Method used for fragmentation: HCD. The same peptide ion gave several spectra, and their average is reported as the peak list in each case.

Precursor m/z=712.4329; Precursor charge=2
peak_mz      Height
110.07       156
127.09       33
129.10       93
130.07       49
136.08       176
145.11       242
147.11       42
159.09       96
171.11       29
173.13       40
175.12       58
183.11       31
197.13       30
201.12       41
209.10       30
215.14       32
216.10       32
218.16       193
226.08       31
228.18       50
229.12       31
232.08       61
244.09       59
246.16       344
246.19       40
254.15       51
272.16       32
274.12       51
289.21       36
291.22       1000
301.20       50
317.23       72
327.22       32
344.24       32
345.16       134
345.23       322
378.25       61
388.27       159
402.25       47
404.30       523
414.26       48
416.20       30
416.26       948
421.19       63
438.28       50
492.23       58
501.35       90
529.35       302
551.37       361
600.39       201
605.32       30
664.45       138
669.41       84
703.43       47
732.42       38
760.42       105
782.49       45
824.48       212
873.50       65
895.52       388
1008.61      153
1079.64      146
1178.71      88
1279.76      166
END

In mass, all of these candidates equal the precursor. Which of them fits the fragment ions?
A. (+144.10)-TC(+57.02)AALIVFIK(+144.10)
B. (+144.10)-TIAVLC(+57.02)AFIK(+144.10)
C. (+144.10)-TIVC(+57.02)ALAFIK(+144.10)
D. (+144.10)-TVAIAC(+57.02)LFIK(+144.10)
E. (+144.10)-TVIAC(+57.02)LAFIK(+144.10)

Answer: D ((+144.10)-TVAIAC(+57.02)LFIK(+144.10)).

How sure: near certain, 99%
Marked peaks:
- y1+, 291.22
- y2+, 404.30
- y3+, 551.37
- y4+, 664.45
- y5+, 824.48
- y6+, 895.52
- y7+, 1008.61
- y8+, 1079.64
- y9+, 1178.71
- b1+, 246.16
- b2+, 345.23
- b3+, 416.26
- b4+, 529.35
- b5+, 600.39
- b6+, 760.42
- b7+, 873.50
- b2-H2O+, 327.22
- a1+, 218.16
- a2+, 317.23
- a3+, 388.27
- a4+, 501.35
- a6+, 732.42
- parent-H2O++, 703.43
- VA internal, 171.11
- AC(+57.02) internal, 232.08
- C(+57.02)L internal, 274.12
- IAC(+57.02) internal, 345.16
- AIAC(+57.02) internal, 416.20
- C(+57.02)LF internal, 421.19
- AC(+57.02)LF internal, 492.23
- tag ion, 145.11